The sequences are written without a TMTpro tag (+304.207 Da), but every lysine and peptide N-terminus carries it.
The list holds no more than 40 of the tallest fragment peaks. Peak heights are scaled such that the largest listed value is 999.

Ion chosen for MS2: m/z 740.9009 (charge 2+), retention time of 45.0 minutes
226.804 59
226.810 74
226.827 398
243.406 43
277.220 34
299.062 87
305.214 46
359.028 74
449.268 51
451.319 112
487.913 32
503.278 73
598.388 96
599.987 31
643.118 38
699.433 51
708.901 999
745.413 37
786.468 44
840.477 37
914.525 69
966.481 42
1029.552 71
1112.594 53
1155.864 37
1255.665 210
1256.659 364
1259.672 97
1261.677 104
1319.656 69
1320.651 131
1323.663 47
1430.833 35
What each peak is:
y1 +K	451.32
y2 +F	598.39
y3 +T	699.43
y4 +S	786.47
y5 +Q	914.53
y6 +D	1029.55
b2-64	503.28
b6-64	966.48
parent-64^2+	708.90
tag ion	305.21
Suggested sequence: M(+15.99)DQSTFK
Certainty: 0.90
Modifications: oxidation on M1; Chemical formula: C52[13C]14H107N11[15N]4O20S; Calculated monoisotopic mass: 1479.7889 Da; Precursor mass error: -1.1 ppm; Matched intensity: 43%; Protein match: Hemolysin (yugS, Q6MQ43); Protein's organism: Bdellovibrio bacteriovorus; Residues the ladder does not order: none

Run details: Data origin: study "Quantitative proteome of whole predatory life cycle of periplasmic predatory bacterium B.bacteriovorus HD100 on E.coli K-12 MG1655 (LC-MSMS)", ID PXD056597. The sample was obtained from Bdellovibrio bacteriovorus HD100. Proteins were cut into peptides with trypsin. Instrument of acquisition: Orbitrap Fusion Lumos.